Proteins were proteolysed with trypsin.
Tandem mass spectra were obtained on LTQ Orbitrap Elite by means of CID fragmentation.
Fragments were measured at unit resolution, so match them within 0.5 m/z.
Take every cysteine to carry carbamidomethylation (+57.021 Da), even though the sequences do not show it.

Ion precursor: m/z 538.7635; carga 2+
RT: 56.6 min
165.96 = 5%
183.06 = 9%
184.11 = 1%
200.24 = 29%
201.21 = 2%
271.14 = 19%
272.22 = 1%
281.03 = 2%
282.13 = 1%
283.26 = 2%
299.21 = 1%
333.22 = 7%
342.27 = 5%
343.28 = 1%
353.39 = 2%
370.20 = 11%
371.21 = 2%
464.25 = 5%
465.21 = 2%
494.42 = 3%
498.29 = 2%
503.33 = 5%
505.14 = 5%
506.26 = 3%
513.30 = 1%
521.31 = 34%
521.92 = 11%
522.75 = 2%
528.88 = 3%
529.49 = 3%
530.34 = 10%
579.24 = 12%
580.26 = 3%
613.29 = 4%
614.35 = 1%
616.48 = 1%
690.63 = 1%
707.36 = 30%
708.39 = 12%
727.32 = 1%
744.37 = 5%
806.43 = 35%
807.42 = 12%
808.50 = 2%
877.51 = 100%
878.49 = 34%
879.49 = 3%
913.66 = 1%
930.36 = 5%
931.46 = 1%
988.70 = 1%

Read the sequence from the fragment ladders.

Neutral precursor mass: 1075.512 Da, from m/z 538.7635 at charge 2+.

y ions read from the C-terminal end; the starting point is water plus a proton (19.018):
y2 333.22: +314.20 = possibly K/Q + W (order not shown)
y3 464.25: +131.03 = M
y4 579.24: +114.99 = D
y5 707.36: +128.12 = K/Q
y6 806.43: +99.07 = V
y7 877.51: +71.08 = A
Subtract the last y ion from the whole peptide (MH+): 199.01 = possibly A + K/Q (order not shown)

The b ladder begins at 1.007 (a proton) and is read from the N-terminus:
b2 200.24: +199.23 = possibly A + K/Q (order not shown)
b3 271.14: +70.90 = A
b4 370.20: +99.06 = V
b5 498.29: +128.09 = K/Q
b6 613.29: +115.00 = D
b7 744.37: +131.08 = M
b8 930.36: +185.99 = W
From the last b ion up to MH+ less water: 128.15 = K/Q

Result: {199.23}AV(K/Q)DMW(K/Q), incomplete where a mass is shown.

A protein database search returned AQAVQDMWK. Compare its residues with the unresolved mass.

199.23 = AQ (calculated 199.096)
Peptide mass: 1075.512 Da (calculated).

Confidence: 99%
Peak assignments: {"b2-NH3": 183.06, "b2": 200.24, "b3": 271.14, "y2": 333.22, "a4": 342.27, "b4": 370.20, "b4+i": 371.21, "y3": 464.25, "y3+i": 465.21, "y8-H2O^2": 494.42, "b5": 498.29, "y8^2": 503.33, "y4": 579.24, "y4+i": 580.26, "b6": 613.29, "b6+i": 614.35, "y5": 707.36, "y5+i": 708.39, "b7": 744.37, "y6": 806.43, "y6+i": 807.42, "y7": 877.51, "y7+i": 878.49, "b8": 930.36, "b8+i": 931.46}